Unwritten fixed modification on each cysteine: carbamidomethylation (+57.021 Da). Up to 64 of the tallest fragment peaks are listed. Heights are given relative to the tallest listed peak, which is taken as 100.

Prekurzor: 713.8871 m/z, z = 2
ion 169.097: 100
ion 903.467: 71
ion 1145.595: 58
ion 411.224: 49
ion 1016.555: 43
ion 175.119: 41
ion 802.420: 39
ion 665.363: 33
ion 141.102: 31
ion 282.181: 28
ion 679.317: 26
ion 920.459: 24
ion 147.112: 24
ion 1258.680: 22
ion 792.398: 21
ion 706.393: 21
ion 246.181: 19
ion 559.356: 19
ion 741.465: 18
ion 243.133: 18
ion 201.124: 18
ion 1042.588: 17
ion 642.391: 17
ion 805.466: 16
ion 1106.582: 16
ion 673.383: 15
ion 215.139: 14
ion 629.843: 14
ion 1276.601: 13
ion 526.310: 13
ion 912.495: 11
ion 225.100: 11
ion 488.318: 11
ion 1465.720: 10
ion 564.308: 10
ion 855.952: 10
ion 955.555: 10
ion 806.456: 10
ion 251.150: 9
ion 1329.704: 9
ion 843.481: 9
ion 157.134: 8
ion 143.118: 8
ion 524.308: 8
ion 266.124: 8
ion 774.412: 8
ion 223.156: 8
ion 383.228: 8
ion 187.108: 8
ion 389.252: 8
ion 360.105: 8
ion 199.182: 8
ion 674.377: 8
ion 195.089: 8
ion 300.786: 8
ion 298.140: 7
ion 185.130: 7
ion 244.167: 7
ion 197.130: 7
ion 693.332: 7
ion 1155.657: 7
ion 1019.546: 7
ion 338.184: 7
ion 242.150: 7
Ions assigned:
175.119: y1 +R
564.308: y4 +FLE
665.363: y5 +T
802.420: y6 +H
903.467: y7 +T
1016.555: y8 +I
1145.595: y9 +E
1258.680: y10 +I
629.843: y10^2
1329.704: y11 +A
169.097: b2 +PA
282.181: b3 +I
411.224: b4 +E
524.308: b5 +I
141.102: a2
383.228: a4
157.134: AI-28 internal
185.130: AI internal
197.130: IT-18 internal
215.139: IT internal
243.133: IE internal
Potential peptides: {"PAIEITHTFLER": 0.99}
Chemical formula: C65H103N17O19
Cleavages seen: 9 of 11
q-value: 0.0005
From protein: Amine oxidase [flavin-containing] A (Maoa, P21396)
Protein positions: 482-493
Neutral mass: 1425.760 Da
Order taken from the database: F9-E11

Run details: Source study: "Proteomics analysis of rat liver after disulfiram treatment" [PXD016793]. Source species: Rattus norvegicus. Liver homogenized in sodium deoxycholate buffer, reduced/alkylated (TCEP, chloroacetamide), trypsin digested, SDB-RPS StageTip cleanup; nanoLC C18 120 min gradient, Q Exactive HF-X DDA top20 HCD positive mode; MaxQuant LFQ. Conditions of this sample: strain: Sprague-Dawley; material: liver; treatment: disulfiram; dose: 100 mg/kg body weight; medium: standard diet; time: 12 weeks. Proteins were cut into peptides with trypsin. Fragmentation type: HCD.